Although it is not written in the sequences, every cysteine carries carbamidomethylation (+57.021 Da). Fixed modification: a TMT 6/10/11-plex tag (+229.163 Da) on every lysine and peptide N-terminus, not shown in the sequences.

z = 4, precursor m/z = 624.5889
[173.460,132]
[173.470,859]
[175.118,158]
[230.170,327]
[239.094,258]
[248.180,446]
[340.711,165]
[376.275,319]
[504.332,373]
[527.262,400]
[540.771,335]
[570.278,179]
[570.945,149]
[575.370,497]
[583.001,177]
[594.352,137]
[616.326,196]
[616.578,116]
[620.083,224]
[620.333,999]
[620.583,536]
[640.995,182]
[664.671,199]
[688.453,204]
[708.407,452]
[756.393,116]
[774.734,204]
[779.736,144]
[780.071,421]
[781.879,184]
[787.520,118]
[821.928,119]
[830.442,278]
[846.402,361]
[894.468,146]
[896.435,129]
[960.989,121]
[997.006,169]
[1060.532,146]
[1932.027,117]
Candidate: RGQHQEDVERDEVLAQK
Estimated probability: 0.99
Mods: only the fixed ones | Molecular formula: C99[13C]8H177N31[15N]2O35 | Calculated mass: 2494.3294 Da | Share of listed intensity explained: 63% | Bond coverage: 10 of 16 | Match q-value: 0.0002 | From protein: Uncharacterized protein (CTHT_0035070, G0S6P0) | Protein's organism: Chaetomium thermophilum | Precursor neutral mass: 2494.326 Da | Order taken from the database: R1-H4, E6-D7, V8-E9, R10-D11
Ion assignments: 620.33 (prec-NH3++++), 620.58 (prec-NH3++++ isotope), 575.37 (y3), 708.41 (b4), 527.26 (b11+++), 504.33 (y2), 846.40 (b12-NH3++), 540.77 (b7++), 230.17 (whole tag), 376.28 (y1), 830.44 (y12++), 620.08 (prec-H2O++++), 688.45 (y4), 664.67 (b15+++), 781.88 (b11-NH3++), 641.00 (b14+++), 570.28 (b12+++), 1060.53 (b16++), 894.47 (y13++), 594.35 (y8++), 960.99 (b14++), 821.93 (y12-NH3++), 787.52 (y5)

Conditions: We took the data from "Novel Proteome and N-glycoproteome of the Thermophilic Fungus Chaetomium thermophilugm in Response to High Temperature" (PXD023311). Taxon: Thermochaetoides thermophila. Cleaved with trypsin. For these measurements the instrument was Q Exactive Plus and fragmentation was done by HCD.